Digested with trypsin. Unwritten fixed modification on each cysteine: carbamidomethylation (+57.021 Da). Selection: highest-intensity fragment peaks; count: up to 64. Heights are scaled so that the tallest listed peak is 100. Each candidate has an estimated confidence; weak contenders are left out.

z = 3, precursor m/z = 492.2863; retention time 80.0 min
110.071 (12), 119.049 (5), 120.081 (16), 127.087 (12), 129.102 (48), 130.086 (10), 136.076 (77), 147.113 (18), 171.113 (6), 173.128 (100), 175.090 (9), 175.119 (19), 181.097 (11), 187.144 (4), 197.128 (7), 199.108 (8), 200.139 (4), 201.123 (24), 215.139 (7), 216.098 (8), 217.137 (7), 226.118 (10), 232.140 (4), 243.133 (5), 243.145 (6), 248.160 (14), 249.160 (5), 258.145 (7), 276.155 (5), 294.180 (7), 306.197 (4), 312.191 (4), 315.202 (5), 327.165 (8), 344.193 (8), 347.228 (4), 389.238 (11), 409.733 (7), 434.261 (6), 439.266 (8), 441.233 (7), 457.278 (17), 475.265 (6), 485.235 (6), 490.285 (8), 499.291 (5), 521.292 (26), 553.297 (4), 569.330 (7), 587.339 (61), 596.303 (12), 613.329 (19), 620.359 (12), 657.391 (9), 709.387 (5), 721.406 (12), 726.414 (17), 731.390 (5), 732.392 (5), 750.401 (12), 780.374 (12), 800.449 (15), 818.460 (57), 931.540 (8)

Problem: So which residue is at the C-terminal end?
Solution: Lysine (K)

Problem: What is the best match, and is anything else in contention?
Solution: SLTNKLPTVSSVTK
Match probability: 0.99
Lower-ranked matches: none found

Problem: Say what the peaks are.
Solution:
173.128  a2
587.339  y11^2
818.460  y8
129.102  y1-H2O
521.292  y5
201.123  b2
147.113  y1
457.278  LTNK internal
800.449  y8-H2O
248.160  y2
620.359  y6
721.406  y7
181.097  PT-H2O internal
130.086  y1-NH3
657.391  b6
216.098  TN internal
199.108  PT internal
344.193  TNK internal
931.540  y9
409.733  y8^2
294.180  LPT-H2O internal
197.128  LT-H2O internal
215.139  LT internal
171.113  PT-CO internal
434.261  y4
243.145  NK internal
187.144  LT-CO internal
347.228  y3
312.191  LPT internal